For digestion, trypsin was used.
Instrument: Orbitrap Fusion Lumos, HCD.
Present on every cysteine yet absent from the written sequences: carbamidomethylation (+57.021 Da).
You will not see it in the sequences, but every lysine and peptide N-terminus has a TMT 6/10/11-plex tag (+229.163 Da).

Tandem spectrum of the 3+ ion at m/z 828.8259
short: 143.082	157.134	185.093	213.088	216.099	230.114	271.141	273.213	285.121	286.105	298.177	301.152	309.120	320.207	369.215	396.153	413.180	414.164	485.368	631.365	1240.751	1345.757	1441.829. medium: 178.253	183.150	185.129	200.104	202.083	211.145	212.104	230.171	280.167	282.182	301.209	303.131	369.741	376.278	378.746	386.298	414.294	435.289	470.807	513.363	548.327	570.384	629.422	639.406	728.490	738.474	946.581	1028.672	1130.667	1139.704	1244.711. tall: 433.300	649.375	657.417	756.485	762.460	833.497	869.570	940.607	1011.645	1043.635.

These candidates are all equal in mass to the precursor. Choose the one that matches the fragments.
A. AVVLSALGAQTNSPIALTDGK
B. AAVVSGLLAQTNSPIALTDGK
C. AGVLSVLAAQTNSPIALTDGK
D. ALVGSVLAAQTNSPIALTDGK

It is D, ALVGSVLAAQTNSPIALTDGK. Per candidate, the matched b and y ions number 17 for A, 19 for B, 21 for C and 23 for D.

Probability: 99%
Annotation:
756.485 → b6
433.300 → y2
657.417 → b5
940.607 → b8
869.570 → b7
649.375 → y4
1043.635 → y8
833.497 → y6
762.460 → y5
1011.645 → b9
230.171 → cleaved tag
548.327 → y3
183.150 → int PI-CO
513.363 → b3
738.474 → b6-H2O
639.406 → b5-H2O
414.294 → b2
728.490 → a6
282.182 → int PIA
570.384 → b4
211.145 → int PI
1139.704 → b10
301.209 → b1
1130.667 → y9
376.278 → y1
1244.711 → y10
946.581 → y7
212.104 → int QT-H2O
185.129 → int LA
629.422 → a5
280.167 → int SPI-H2O
202.083 → int NS
200.104 → int AQ
303.131 → int TNS
386.298 → a2
185.093 → int SP
230.114 → int QT
298.177 → int SPI
1345.757 → y11
216.099 → int TN
369.215 → int SPIA
157.134 → int LA-CO
631.365 → y4-H2O
485.368 → a3
143.082 → int AA
1441.829 → b13
271.141 → int AAQ
301.152 → int AQT
1240.751 → b11
285.121 → int TNS-H2O
273.213 → a1